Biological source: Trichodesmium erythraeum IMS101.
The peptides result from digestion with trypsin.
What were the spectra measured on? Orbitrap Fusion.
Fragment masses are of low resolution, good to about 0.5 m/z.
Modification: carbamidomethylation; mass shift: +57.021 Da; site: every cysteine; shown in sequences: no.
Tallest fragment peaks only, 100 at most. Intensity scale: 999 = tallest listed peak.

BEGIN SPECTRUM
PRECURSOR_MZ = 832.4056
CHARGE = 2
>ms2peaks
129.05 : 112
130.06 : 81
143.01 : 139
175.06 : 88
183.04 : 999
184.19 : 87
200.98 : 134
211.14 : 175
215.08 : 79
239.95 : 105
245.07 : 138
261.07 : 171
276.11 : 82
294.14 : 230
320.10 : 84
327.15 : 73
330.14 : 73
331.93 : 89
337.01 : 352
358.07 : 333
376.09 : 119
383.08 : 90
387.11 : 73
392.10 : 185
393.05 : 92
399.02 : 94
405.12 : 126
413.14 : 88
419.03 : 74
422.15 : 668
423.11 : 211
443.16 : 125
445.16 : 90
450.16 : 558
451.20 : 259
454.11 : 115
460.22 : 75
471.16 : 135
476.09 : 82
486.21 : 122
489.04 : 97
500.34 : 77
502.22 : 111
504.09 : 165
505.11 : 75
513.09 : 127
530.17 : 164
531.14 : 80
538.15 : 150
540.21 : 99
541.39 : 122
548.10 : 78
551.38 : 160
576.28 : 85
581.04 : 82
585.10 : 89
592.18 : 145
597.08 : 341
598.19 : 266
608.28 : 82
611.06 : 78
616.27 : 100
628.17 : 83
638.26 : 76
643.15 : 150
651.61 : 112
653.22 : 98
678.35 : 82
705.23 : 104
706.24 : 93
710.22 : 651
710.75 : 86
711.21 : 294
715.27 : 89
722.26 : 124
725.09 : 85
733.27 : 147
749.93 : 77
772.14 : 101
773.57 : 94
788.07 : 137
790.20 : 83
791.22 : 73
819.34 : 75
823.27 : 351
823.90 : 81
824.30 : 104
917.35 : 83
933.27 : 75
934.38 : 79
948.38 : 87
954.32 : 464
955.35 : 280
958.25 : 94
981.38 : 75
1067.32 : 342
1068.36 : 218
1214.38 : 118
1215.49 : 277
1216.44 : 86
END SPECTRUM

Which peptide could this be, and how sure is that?
(-17.03)-QQPIFLMIGDDEFK
Est. probability: 0.99

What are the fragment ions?
239.95 b(2), 276.11 y(2)-H2O, 294.14 y(2), 320.10 b(3)-NH3, 337.01 b(3), 405.12 y(3)-H2O, 422.15 a(4), 423.11 y(3), 450.16 b(4), 538.15 y(4), 597.08 b(5), 653.22 y(5), 710.22 y(6), 954.32 y(8), 955.35 y(8) 13C, 1067.32 y(9), 1068.36 y(9) 13C, 1214.38 y(10)

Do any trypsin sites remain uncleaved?
No site was missed.

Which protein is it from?
Gas vesicle protein GvpN (Tery_2334, Q112L9), residues 57 to 70; it is shared, with other genes numbering 1.

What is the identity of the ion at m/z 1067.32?
m/z 1067.32 is y(9): the last 9 residues (LMIGDDEFK), charge 1+.